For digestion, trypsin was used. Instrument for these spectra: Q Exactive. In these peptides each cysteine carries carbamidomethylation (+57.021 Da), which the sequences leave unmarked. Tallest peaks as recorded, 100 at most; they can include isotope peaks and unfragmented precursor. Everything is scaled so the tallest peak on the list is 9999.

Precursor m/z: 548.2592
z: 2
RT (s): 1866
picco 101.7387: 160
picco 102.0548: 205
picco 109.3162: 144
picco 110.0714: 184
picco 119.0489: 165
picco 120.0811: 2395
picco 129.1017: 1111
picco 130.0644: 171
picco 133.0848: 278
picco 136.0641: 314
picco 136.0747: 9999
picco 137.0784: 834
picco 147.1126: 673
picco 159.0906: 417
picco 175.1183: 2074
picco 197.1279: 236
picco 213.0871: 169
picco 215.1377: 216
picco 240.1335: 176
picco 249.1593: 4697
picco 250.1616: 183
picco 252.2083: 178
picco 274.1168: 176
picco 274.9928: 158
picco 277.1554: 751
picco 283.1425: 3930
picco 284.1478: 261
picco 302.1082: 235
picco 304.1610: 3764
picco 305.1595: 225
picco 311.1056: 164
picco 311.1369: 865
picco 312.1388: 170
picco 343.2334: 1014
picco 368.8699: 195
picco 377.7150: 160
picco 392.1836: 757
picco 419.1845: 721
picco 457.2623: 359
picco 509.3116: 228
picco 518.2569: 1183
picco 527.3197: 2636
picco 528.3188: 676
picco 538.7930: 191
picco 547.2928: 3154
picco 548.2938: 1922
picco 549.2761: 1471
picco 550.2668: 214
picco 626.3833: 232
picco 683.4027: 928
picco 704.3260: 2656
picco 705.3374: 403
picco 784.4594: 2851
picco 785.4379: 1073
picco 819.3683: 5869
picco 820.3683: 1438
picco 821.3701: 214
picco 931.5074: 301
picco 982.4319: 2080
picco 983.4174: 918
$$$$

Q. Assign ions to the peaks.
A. imm. Y 136.0747 | y6 819.3683 | a2 249.1593 | y2 304.1610 | y5 704.3260 | y7 982.4319 | y1 175.1183 | y6 isotope 820.3683 | y4 518.2569 | imm. Y isotope 137.0784 | b3 392.1836 | b2 277.1554 | y3 419.1845 | imm. W 159.0906 | y6 2nd isotope 821.3701 | imm. E 102.0548 | a2 isotope 250.1616

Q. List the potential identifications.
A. IYDWVDER, probability 99%
Likely interfering peptide: YFTGVPSPVK (2+), giving y1 147.1126 | b2 311.1369 | y3 343.2334 | y5 527.3197 | y6 626.3833 | y8 784.4594